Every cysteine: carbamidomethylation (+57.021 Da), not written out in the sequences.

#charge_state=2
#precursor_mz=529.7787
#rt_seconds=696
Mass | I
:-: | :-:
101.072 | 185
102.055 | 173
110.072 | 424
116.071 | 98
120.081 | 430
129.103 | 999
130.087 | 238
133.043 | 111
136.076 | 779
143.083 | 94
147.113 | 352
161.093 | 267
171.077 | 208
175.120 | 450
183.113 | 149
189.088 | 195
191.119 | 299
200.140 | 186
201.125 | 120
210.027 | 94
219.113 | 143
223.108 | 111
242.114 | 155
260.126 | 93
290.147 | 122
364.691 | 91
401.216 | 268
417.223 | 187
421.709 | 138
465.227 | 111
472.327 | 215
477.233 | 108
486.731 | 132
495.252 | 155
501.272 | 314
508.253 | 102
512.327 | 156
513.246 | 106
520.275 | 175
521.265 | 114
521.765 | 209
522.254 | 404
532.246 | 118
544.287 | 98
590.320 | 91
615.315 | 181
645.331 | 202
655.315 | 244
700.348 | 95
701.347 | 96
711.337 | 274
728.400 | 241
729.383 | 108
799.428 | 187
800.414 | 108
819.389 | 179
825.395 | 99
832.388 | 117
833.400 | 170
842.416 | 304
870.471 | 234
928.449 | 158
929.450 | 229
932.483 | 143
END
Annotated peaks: 147.113 -> y_1 +K, 501.272 -> y_4 +PEQ, 615.315 -> y_5 +N, 728.400 -> y_6 +L, 799.428 -> y_7 +A, 870.471 -> y_8 +A, 189.088 -> b_2 +TS, 260.126 -> b_3 +A, 129.103 -> y_1-H2O, 130.087 -> y_1-NH3, 171.077 -> b_2-H2O, 242.114 -> b_3-H2O, 161.093 -> a_2, 521.265 -> precursor-NH3++, 101.072 -> imm(Q), 102.055 -> imm(E)
First choice: TSAALNPEQK
Match confidence: 99%
Molecular formula: C44H75N13O17; Calculated monoisotopic mass: 1057.5404 Da; Precursor error: +2.3 ppm; Intensity explained: 31%; Cleavages seen: 6 of 9; Species: Mus musculus; Neutral mass: 1057.543 Da; Order taken from the database: T1-S2, P7-Q9

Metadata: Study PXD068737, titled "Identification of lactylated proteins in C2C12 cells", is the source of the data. Sample organism: Mus musculus. Experimental condition: strain: C2C12; material: cells; treatment: lactate; dose: 50 mM; extract: anti-lactyl-lysine immunoprecipitation. Digestion: trypsin. MS/MS on Orbitrap Exploris 480, fragmentation by HCD.